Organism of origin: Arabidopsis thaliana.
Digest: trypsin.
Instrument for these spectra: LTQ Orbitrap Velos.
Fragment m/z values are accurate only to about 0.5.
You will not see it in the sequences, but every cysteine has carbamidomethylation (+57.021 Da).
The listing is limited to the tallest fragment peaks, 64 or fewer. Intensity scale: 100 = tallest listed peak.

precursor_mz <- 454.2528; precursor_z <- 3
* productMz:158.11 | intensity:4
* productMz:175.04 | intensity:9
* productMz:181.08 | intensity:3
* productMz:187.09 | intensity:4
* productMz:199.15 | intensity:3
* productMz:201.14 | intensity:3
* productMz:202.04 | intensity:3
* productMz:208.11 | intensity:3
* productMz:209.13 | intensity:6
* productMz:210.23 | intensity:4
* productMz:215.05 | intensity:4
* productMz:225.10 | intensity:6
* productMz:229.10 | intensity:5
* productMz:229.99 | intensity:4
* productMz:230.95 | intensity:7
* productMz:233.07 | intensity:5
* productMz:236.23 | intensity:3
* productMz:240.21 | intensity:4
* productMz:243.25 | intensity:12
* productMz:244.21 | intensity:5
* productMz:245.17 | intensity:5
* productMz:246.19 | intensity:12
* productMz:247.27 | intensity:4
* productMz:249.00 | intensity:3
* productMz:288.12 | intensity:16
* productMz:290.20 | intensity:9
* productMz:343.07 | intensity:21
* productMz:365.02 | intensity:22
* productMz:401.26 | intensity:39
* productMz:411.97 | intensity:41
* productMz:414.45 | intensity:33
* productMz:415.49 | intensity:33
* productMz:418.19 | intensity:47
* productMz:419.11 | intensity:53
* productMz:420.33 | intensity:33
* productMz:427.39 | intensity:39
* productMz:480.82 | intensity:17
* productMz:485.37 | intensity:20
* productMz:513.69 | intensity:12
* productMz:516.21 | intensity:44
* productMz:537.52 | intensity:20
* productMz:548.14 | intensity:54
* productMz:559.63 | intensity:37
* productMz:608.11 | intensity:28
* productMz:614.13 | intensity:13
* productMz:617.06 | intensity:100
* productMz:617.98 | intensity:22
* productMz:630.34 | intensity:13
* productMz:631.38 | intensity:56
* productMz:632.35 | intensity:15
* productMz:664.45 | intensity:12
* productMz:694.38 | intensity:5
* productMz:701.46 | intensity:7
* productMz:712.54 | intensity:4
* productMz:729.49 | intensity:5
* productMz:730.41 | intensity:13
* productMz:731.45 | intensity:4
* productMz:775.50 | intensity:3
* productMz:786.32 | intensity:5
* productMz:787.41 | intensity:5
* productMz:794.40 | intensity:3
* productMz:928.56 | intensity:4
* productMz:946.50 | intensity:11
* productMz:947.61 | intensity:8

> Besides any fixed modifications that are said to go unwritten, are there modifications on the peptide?
None to report.

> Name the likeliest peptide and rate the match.
KGTKSEVDDLLR
Est. probability: 0.99
Next best: none

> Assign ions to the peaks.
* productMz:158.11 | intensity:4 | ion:?
* productMz:175.04 | intensity:9 | ion:y1
* productMz:181.08 | intensity:3 | ion:?
* productMz:187.09 | intensity:4 | ion:?
* productMz:199.15 | intensity:3 | ion:?
* productMz:201.14 | intensity:3 | ion:y3^2
* productMz:202.04 | intensity:3 | ion:?
* productMz:208.11 | intensity:3 | ion:b4^2
* productMz:209.13 | intensity:6 | ion:?
* productMz:210.23 | intensity:4 | ion:?
* productMz:215.05 | intensity:4 | ion:?
* productMz:225.10 | intensity:6 | ion:?
* productMz:229.10 | intensity:5 | ion:?
* productMz:229.99 | intensity:4 | ion:?
* productMz:230.95 | intensity:7 | ion:?
* productMz:233.07 | intensity:5 | ion:?
* productMz:236.23 | intensity:3 | ion:?
* productMz:240.21 | intensity:4 | ion:?
* productMz:243.25 | intensity:12 | ion:?
* productMz:244.21 | intensity:5 | ion:?
* productMz:245.17 | intensity:5 | ion:?
* productMz:246.19 | intensity:12 | ion:?
* productMz:247.27 | intensity:4 | ion:?
* productMz:249.00 | intensity:3 | ion:?
* productMz:288.12 | intensity:16 | ion:y2
* productMz:290.20 | intensity:9 | ion:?
* productMz:343.07 | intensity:21 | ion:?
* productMz:365.02 | intensity:22 | ion:?
* productMz:401.26 | intensity:39 | ion:y3
* productMz:411.97 | intensity:41 | ion:y11^3
* productMz:414.45 | intensity:33 | ion:b8-H2O^2
* productMz:415.49 | intensity:33 | ion:?
* productMz:418.19 | intensity:47 | ion:?
* productMz:419.11 | intensity:53 | ion:?
* productMz:420.33 | intensity:33 | ion:?
* productMz:427.39 | intensity:39 | ion:?
* productMz:480.82 | intensity:17 | ion:b9^2
* productMz:485.37 | intensity:20 | ion:b5-NH3
* productMz:513.69 | intensity:12 | ion:?
* productMz:516.21 | intensity:44 | ion:y4
* productMz:537.52 | intensity:20 | ion:b10^2
* productMz:548.14 | intensity:54 | ion:?
* productMz:559.63 | intensity:37 | ion:?
* productMz:608.11 | intensity:28 | ion:?
* productMz:614.13 | intensity:13 | ion:?
* productMz:617.06 | intensity:100 | ion:y11^2
* productMz:617.98 | intensity:22 | ion:?
* productMz:630.34 | intensity:13 | ion:?
* productMz:631.38 | intensity:56 | ion:y5 or b6
* productMz:632.35 | intensity:15 | ion:?
* productMz:664.45 | intensity:12 | ion:?
* productMz:694.38 | intensity:5 | ion:?
* productMz:701.46 | intensity:7 | ion:?
* productMz:712.54 | intensity:4 | ion:?
* productMz:729.49 | intensity:5 | ion:?
* productMz:730.41 | intensity:13 | ion:y6 or b7
* productMz:731.45 | intensity:4 | ion:?
* productMz:775.50 | intensity:3 | ion:?
* productMz:786.32 | intensity:5 | ion:?
* productMz:787.41 | intensity:5 | ion:?
* productMz:794.40 | intensity:3 | ion:?
* productMz:928.56 | intensity:4 | ion:?
* productMz:946.50 | intensity:11 | ion:y8
* productMz:947.61 | intensity:8 | ion:y8 M+1

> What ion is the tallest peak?
m/z 617.06 is identified as y11^2, representing the last 11 residues (GTKSEVDDLLR), charge 2+.

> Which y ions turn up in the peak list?
y1, y2, y3, y4, y8 and y11.